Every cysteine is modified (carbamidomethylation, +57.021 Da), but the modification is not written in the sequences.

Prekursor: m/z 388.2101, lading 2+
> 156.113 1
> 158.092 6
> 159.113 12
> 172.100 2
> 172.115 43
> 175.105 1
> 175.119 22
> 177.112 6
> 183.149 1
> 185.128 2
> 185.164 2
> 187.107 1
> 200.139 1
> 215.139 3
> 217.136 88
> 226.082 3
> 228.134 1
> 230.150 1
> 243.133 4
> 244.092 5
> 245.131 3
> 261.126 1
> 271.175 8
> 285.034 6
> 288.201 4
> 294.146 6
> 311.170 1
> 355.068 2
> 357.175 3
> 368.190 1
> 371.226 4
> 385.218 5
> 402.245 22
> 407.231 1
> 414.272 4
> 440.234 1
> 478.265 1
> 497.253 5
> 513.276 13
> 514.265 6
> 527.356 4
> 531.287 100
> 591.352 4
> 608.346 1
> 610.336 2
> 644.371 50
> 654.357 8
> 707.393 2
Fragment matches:
175.119: y1 +R
531.287: y5
644.371: y6 +L
245.131: b2 +ML
514.265: b5 +PTA
158.092: y1-NH3
513.276: y5-H2O
217.136: a2
357.175: internal PTAS
Best candidate: MLPTASR
Estimated probability: 0.60
Alternatives: MIADVAR (confidence 0.20)
Neutral mass: 774.406 Da

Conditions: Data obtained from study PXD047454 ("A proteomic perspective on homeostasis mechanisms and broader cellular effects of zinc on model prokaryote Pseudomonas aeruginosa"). Sample origin: Pseudomonas aeruginosa PAO1. Conditions of this sample: material: cells; medium: M9 minimal medium; time: 16 h (mid-log phase). Cleaved with trypsin. Data were collected on Q Exactive.